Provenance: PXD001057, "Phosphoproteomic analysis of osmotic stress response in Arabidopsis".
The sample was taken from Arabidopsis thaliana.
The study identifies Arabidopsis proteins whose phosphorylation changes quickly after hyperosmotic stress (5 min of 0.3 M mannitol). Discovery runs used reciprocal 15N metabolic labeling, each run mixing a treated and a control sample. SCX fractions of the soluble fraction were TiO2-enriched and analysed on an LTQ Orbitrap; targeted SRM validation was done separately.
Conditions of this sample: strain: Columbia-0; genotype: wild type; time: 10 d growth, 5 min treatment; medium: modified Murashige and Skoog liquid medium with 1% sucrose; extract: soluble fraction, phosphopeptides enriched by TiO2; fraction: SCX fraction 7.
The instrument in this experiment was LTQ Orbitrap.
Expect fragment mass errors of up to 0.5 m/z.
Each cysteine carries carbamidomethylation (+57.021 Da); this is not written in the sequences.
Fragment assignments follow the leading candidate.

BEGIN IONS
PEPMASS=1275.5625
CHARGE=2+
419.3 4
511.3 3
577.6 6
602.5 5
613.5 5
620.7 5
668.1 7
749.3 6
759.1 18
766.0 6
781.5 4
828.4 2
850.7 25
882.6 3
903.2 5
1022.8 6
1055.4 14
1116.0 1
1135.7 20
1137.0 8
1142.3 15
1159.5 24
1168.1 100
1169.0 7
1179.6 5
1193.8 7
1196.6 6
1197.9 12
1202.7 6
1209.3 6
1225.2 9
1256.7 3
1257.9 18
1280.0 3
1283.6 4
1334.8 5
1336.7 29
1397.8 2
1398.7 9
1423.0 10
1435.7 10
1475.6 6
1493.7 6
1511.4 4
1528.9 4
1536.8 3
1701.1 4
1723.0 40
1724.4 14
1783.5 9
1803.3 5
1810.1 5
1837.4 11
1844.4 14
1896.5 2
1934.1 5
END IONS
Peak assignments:
y5	419.3
y8 +ESN	749.3
y9 +T	850.7
y11 +GD	1022.8
y12 +I	1135.7
y14 +SN	1336.7
y15 +V	1435.7
y16 +T	1536.8
y18 +GE	1723.0
y23++	1055.4
y26++ +PGA	1168.1
y27++ +N	1225.2
b10	828.4
b17	1528.9
b19 +GD	1701.1
y7-H2O	602.5
y21-H2O	1934.1
y26-H2O++	1159.5
b6-NH3	511.3
b14-H2O	1196.6
b14-NH3	1197.9
b15-H2O	1283.6
b16-H2O	1397.8
b16-NH3	1398.7
First choice: TNPGASAGGN[Deamidated]GETVSNIGDTESNAGGSK (99%)
Modifications: deamidation on N10; Error: -0.4 ppm; Share of listed intensity explained: 60%; Bonds covered: 12 of 27; Protein match: Jacalin-related lectin 5 (JAL5, Q9ZU23); Location: 264-291; Organism: Arabidopsis thaliana; Residues the ladder does not order: P3-A5, S6-N10, G11-E12, S15-N16, G18-D19, E21-N23, A24-K28